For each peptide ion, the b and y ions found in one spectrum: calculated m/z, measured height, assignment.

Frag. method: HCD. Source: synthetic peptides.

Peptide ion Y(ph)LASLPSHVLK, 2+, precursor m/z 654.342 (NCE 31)
[147.113, 8] y1
[260.197, 6] y2
[340.708, 4] y6^2
[357.121, 47] b2
[359.265, 4] y3
[397.250, 3] y7^2
[428.158, 16] b3
[440.766, 1] y8^2
[476.285, 10] y9^2
[496.324, 4] y4
[515.190, 12] b4
[532.827, 3] y10^2
[583.356, 4] y5
[628.274, 3] b5
[680.409, 100] y6
[793.493, 19] y7
[880.525, 38] y8
[949.418, 1] b8
[951.562, 41] y9
[1048.486, 4] b9
[1064.646, 1] y10
[1161.570, 3] b10

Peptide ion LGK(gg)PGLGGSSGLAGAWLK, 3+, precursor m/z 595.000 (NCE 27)
[147.113, 21] y1
[171.113, 9] b2
[260.197, 14] y2
[369.219, 4] b7^2
[379.732, 4] y7^2
[397.730, 6] b8^2
[413.251, 43] b3
[441.246, 4] b9^2
[446.276, 8] y3
[484.762, 5] b10^2
[495.274, 6] y10^2
[510.303, 4] b4
[513.272, 6] b11^2
[517.313, 5] y4
[567.325, 5] b5
[569.814, 8] b12^2
[574.335, 56] y5
[605.333, 6] b13^2
[608.838, 4] y13^2
[645.372, 100] y6
[680.409, 19] b6
[685.875, 44] y15^2
[737.430, 9] b7
[758.456, 20] y7
[762.402, 6] b16^2
[794.452, 17] b8
[806.944, 8] y16^2
[815.477, 58] y8
[881.484, 10] b9
[902.509, 30] y9
[989.541, 5] y10
[1025.537, 18] b11
[1046.563, 7] y11
[1103.584, 7] y12

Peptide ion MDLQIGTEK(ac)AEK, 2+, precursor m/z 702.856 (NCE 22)
[147.113, 3] y1
[247.075, 11] b2
[276.155, 3] y2
[347.193, 4] y3
[360.159, 15] b3
[488.217, 35] b4
[517.298, 4] y4
[523.280, 7] y9^2
[579.822, 20] y10^2
[601.301, 36] b5
[637.335, 2] y11^2
[646.341, 6] y5
[658.323, 4] b6
[747.388, 9] y6
[759.371, 2] b7
[804.410, 100] y7
[888.413, 2] b8
[917.494, 51] y8
[1045.552, 15] y9
[1058.519, 2] b9
[1129.556, 2] b10
[1158.636, 4] y10
[1258.598, 3] b11
[1273.663, 2] y11

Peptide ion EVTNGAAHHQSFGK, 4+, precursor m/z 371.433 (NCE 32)
[147.113, 38] y1
[204.134, 100] y2
[229.118, 7] b2
[280.809, 1] y7^3
[283.650, 2] y5^2
[304.488, 4] y8^3
[330.166, 3] b3
[347.174, 7] y10^3
[351.203, 40] y3
[352.180, 33] y6^2
[378.176, 2] b11^3
[420.709, 77] y7^2
[438.235, 50] y4
[456.228, 63] y8^2
[491.746, 20] y9^2
[501.230, 6] b5
[520.257, 66] y10^2
[566.293, 34] y5
[577.279, 21] y11^2
[627.802, 2] y12^2
[703.352, 78] y6
[840.411, 13] y7
[911.448, 8] y8

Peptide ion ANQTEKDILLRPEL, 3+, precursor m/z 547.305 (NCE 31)
[132.102, 36] y1
[186.087, 17] b2
[314.146, 5] b3
[358.197, 13] y3
[370.737, 4] y6^2
[394.183, 11] b7^2
[415.194, 3] b4
[450.725, 2] b8^2
[514.298, 31] y4
[544.236, 2] b5
[548.840, 5] y9^2
[613.361, 4] y10^2
[627.382, 100] y5
[641.859, 8] b11^2
[663.885, 16] y11^2
[727.914, 16] y12^2
[740.466, 64] y6
[754.907, 11] b13^2
[784.936, 9] y13^2
[787.358, 32] b7
[853.551, 7] y7
[900.442, 20] b8
[968.578, 11] y8
[1013.526, 3] b9
[1096.672, 4] y9

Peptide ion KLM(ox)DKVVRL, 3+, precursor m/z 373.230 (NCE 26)
[132.102, 2] y1
[242.186, 2] b2
[243.674, 11] y4^2
[288.203, 10] y2
[307.721, 12] y5^2
[365.235, 4] y6^2
[366.210, 3] b6^2
[387.271, 99] y3
[389.222, 3] b3
[438.752, 43] y7^2
[486.340, 68] y4
[495.294, 100] y8^2
[504.249, 12] b4
[614.435, 6] y5
[632.344, 8] b5
[729.462, 14] y6
[876.497, 1] y7

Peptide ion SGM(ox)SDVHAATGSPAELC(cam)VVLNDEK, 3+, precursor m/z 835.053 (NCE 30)
[145.061, 1] b2
[147.113, 13] y1
[276.155, 25] y2
[292.096, 9] b3
[391.182, 18] y3
[487.206, 4] b10^2
[488.742, 3] y8^2
[494.155, 3] b5
[505.225, 63] y4
[515.717, 3] b11^2
[559.233, 3] b12^2
[607.759, 18] b13^2
[618.309, 85] y5
[643.278, 19] b14^2
[693.850, 28] y12^2
[707.799, 39] b15^2
[717.378, 91] y6
[730.282, 13] b7
[764.341, 15] b16^2
[801.320, 18] b8
[816.446, 72] y7
[844.356, 4] b17^2
[872.357, 30] b9
[973.404, 15] b10
[976.477, 100] y8
[1030.426, 16] b11
[1089.561, 43] y9
[1106.531, 3] y21^2
[1117.458, 73] b12
[1218.604, 22] y10
[1285.548, 16] b14
[1289.641, 13] y11
[1386.693, 13] y12
[1414.590, 16] b15
[1527.674, 4] b16

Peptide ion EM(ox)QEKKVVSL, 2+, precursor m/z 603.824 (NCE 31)
[132.102, 21] y1
[219.134, 100] y2
[277.085, 20] b2
[318.202, 10] y3
[405.144, 9] b3
[445.226, 11] b7^2
[494.760, 21] b8^2
[538.276, 16] b9^2
[539.302, 16] y9^2
[545.366, 14] y5
[673.461, 19] y6
[790.376, 16] b6
[802.503, 9] y7
[889.445, 24] b7
[930.562, 18] y8
[988.513, 18] b8

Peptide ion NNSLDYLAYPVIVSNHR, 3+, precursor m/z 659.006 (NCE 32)
[175.119, 9] y1
[229.093, 20] b2
[312.178, 2] y2
[316.125, 6] b3
[363.206, 4] y6^2
[426.221, 3] y3
[461.267, 29] y8^2
[513.253, 21] y4
[542.799, 9] y9^2
[578.317, 2] y10^2
[612.321, 30] y5
[725.405, 42] y6
[820.384, 2] b7
[824.474, 15] y7
[921.526, 100] y8
[1054.484, 2] b9
[1084.590, 19] y9
[1155.627, 15] y10
[1268.711, 3] y11

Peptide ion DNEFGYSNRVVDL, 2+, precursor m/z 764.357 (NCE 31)
[132.102, 12] y1
[230.077, 100] b2
[247.129, 43] y2
[346.197, 5] y3
[359.120, 83] b3
[506.188, 5] b4
[542.228, 6] b9^2
[563.210, 5] b5
[585.301, 1] y10^2
[591.762, 1] b10^2
[601.367, 5] y5
[715.410, 11] y6
[726.273, 1] b6
[802.442, 39] y7
[965.505, 17] y8
[1022.527, 67] y9
[1083.449, 8] b9
[1169.595, 35] y10
[1182.517, 9] b10
[1281.586, 10] b11
[1298.638, 6] y11
[1396.613, 2] b12

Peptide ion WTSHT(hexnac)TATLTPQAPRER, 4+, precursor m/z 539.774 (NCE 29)
[175.119, 17] y1
[288.134, 17] b2
[427.236, 46] y7^2
[477.759, 28] y8^2
[512.225, 16] b4
[534.301, 28] y9^2
[557.315, 7] y4
[584.825, 36] y10^2
[620.344, 55] y11^2
[670.868, 100] y12^2
[853.464, 12] y7
[891.461, 2] y14^2

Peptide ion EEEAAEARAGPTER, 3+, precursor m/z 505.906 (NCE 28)
[175.119, 2] y1
[251.635, 2] y4^2
[259.092, 5] b2
[388.135, 1] b3
[393.714, 5] y7^2
[429.233, 41] y8^2
[493.754, 62] y9^2
[502.262, 5] y4
[529.273, 100] y10^2
[559.283, 2] y5
[564.791, 90] y11^2
[629.313, 76] y12^2
[630.321, 10] y6
[693.834, 6] y13^2